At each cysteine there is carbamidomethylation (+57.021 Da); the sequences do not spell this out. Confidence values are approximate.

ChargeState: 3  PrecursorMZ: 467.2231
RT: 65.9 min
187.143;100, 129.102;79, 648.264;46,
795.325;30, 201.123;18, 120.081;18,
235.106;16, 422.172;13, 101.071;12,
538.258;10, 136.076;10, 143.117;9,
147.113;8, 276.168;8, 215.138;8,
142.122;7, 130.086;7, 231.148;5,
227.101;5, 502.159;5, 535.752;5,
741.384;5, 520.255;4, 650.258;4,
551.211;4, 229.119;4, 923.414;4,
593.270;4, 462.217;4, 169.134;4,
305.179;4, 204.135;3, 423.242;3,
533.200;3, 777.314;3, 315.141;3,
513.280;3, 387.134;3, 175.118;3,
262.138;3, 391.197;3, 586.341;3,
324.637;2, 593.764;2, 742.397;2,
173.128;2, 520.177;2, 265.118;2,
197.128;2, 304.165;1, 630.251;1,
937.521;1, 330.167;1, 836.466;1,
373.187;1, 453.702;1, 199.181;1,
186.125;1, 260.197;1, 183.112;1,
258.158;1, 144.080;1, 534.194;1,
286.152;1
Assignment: TIDFKFPECDK
How sure: 99%
Molecular formula: C63H94N14O20S
Monoisotopic mass: 1398.6490 Da
Explained intensity: 75%
Observed mass: 1398.647 Da
Fragment annotation:
  187.14 a2
  129.10 y1-H2O
  648.26 y5
  795.33 y6
  201.12 internal ID-CO
  120.08 imm F
  422.17 y3
  147.11 y1
  276.17 internal FK
  215.14 b2
  130.09 y1-NH3
  227.10 internal PE
  502.16 internal PECD
  535.75 y8(2+)
  551.21 y4
  229.12 internal ID
  923.41 y7
  593.27 y9(2+)
  462.22 y7(2+)
  533.20 y4-H2O
  777.31 y6-H2O
  387.13 internal PEC
  262.14 y2
  391.20 internal DFK
  324.64 y5(2+)
  197.13 b2-H2O
  630.25 y5-H2O
  330.17 b3
  453.70 y7-NH3(2+)
  534.19 y4-NH3

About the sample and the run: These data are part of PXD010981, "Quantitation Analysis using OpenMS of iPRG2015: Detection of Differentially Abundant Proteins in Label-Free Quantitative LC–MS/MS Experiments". organism=Saccharomyces cerevisiae. Experimental condition: strain: S288c (ATCC 204508); material: tryptic digest of whole cells with spiked-in protein digests; spike-in mixture: sample 1. Protein cleavage by trypsin. The measurements used Q Exactive as the mass spectrometer and HCD for fragmentation.